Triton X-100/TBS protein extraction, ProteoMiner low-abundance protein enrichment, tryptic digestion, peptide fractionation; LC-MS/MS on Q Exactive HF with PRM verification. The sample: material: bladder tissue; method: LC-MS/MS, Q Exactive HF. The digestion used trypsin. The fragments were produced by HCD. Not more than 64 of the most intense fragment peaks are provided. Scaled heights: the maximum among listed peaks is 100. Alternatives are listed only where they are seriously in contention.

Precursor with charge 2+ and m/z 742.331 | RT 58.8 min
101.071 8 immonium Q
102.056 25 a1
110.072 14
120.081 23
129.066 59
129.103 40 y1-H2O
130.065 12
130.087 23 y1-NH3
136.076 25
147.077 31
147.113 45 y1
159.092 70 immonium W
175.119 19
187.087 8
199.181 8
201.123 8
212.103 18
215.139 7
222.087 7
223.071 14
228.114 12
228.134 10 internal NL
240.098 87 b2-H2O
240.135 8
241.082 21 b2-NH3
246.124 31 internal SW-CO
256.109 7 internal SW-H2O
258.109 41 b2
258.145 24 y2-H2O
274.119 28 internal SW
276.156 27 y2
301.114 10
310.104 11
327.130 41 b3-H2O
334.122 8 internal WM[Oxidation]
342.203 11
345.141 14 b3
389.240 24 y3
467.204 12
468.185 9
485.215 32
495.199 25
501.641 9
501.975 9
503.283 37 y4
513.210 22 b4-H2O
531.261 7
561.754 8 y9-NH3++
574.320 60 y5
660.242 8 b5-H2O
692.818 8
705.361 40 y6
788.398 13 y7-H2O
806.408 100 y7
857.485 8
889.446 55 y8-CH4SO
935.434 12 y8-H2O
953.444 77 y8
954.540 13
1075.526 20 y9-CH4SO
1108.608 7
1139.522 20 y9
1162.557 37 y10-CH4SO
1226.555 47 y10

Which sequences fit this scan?
EQSWM[Oxidation]TMANLEK - 0.99

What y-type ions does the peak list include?
y1, y2, y3, y4, y5, y6, y7, y8, y9 and y10.

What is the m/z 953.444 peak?
m/z 953.444 is labelled y8, which refers to the last 8 residues (MTMANLEK), charge 1+.

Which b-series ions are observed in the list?
b2 and b3.

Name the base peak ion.
Identity of m/z 806.408: y7 - the last 7 residues (TMANLEK), charge 1+.